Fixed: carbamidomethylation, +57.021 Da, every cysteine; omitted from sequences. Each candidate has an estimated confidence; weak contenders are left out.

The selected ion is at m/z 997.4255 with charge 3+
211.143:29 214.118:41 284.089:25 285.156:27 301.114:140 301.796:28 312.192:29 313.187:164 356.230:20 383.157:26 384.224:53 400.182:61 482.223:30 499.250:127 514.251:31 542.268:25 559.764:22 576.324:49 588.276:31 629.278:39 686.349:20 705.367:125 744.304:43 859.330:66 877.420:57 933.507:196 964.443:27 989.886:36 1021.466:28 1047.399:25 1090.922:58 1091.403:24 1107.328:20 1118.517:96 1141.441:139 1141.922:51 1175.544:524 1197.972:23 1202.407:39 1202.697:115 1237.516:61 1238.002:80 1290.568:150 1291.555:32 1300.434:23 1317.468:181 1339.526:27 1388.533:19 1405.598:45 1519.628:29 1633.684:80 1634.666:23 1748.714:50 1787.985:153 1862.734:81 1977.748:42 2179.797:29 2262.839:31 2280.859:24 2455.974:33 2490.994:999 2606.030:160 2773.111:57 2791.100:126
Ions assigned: 1175.544 = y11; 313.187 = b3; 1290.568 = y12; 301.114 = int. NAD; 1141.441 = y21^2; 499.250 = b5; 705.367 = y5; 1118.517 = y10; 1238.002 = y23-NH3^2; 1633.684 = y15; 1237.516 = y23-H2O^2; 400.182 = int. VNAD; 1090.922 = y20^2; 877.420 = y7; 384.224 = b4; 1748.714 = y16; 576.324 = y4; 1405.598 = y13; 214.118 = int. VN; 629.278 = int. PITSDD; 989.886 = y18^2; 588.276 = y11^2; 514.251 = int. PITSD; 482.223 = b5-NH3; 211.143 = int. PI; 312.192 = int. PIT; 1519.628 = y14; 1021.466 = y9; 1339.526 = y25^2; 964.443 = y8; 285.156 = int. VNA; 1047.399 = y19^2; 1197.972 = y22^2; 559.764 = y10^2; 356.230 = a4
ID: VVNADPITSDDDDNNDDGPGSGDESWKR, 98%
Elemental formula: C120H180N36O54
Precursor mass error: +3.4 ppm
Species: Sordaria macrospora
Precursor neutral mass: 2989.255 Da
Order not fixed by the main ion series: V1-N3, G22-D23, S25-R28

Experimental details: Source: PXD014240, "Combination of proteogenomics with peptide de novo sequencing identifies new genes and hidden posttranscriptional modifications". The analysed material came from Sordaria macrospora. Conditions of this sample: strain: R19027 (wild type); genotype: wild type; genome: PRJNA391581; material: mycelium; time: 7 days; medium: BMM liquid medium; method: trypsin digestion, pH 8. The sample was digested using trypsin.